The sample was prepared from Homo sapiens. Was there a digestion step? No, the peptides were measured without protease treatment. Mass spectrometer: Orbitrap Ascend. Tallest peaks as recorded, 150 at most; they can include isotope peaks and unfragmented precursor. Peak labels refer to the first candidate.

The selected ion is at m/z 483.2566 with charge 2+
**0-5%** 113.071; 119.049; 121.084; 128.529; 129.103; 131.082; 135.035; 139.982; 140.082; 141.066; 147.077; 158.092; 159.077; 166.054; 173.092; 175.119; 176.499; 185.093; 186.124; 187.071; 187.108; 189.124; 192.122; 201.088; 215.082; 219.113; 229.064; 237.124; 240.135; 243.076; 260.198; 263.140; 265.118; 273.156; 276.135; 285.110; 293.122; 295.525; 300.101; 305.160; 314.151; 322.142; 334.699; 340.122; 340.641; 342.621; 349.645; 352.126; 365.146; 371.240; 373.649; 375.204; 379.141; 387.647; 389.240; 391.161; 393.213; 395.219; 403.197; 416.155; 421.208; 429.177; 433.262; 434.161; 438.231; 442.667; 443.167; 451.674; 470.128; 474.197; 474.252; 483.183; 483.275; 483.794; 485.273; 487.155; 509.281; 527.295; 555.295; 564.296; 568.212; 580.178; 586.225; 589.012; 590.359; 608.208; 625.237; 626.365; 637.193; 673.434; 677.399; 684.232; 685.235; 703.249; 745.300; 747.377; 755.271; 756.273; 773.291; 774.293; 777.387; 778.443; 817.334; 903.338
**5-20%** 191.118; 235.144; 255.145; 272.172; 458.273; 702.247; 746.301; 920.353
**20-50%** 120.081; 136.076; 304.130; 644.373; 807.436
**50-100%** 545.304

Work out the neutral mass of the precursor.
Taking the proton mass 1.00728 off the m/z and then multiplying by 2 gives 964.499 Da.

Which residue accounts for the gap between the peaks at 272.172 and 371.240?
Gap of 99.068 observed, consistent with residue mass 99.068 for valine (V).

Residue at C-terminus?
R, that is, arginine.

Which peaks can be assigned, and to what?
y1 +R 175.119; y2 +P 272.172; y3 +V 371.240; y4 +S 458.273; y5 +S 545.304; y5^2 273.156; y6 +V 644.373; y7 +Y 807.436; b2 +GT 159.077; b3 +Y 322.142; b4 +V 421.208; y1-NH3 158.092; y2-NH3 255.145; y5-H2O 527.295; y6-H2O 626.365; y7-H2O^2 395.219; b2-H2O 141.066; b3-H2O 304.130; b4-H2O 403.197; a2 131.082; a4 393.213; prec-H2O^2 474.252; int VS 187.108; int YV-CO 235.144; int TY-CO 237.124; int YV 263.140; int TY 265.118; imm(Y) 136.076

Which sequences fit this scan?
GTYVSSVPR
Certainty: 99%
Alternative assignments: nothing close

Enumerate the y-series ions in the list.
y1, y2, y3, y4, y5, y6 and y7.